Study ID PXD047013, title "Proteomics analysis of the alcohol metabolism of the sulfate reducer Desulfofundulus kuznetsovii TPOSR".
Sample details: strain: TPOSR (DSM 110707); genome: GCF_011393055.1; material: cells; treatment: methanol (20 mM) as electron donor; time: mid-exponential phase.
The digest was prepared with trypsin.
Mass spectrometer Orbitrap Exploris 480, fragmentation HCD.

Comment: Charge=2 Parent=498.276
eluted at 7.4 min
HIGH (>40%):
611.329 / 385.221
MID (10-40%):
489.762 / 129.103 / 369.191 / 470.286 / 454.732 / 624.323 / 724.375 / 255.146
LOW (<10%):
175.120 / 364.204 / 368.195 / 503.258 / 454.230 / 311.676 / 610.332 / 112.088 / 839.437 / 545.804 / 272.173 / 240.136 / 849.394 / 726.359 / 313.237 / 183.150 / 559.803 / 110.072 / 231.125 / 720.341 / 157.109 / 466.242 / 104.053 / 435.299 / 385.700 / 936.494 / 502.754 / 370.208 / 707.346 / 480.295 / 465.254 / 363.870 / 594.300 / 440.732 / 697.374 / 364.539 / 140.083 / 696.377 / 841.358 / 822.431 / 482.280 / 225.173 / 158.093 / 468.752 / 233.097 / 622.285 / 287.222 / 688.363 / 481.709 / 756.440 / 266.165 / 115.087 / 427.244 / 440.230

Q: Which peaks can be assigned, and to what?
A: 611.329 y5, 385.221 b3, 489.762 precursor-NH3++, 369.191 y3-NH3, 724.375 b6, 255.146 y2-NH3, 175.120 y1, 368.195 b3-NH3, 454.230 int IDPQ, 610.332 b5, 112.088 Imm-R-NH3, 839.437 y7, 272.173 y2, 726.359 y6, 157.109 y1-H2O, 707.346 b6-NH3, 465.254 b4-NH3, 594.300 y5-NH3, 696.377 a6, 482.280 b4, 158.093 y1-NH3

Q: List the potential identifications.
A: RIDPQNPR
How sure: secure

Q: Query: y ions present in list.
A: y1, y2, y5, y6 and y7.

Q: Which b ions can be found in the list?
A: b3, b4, b5 and b6.

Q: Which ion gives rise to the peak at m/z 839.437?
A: The identity of the m/z 839.437 peak is y7: the last 7 residues (IDPQNPR), charge 1+.

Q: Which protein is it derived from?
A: Transketolase (SAMN02745219_00565, A0A1M6C1U9, Desulfofundulus thermosubterraneus), residues 51 to 58.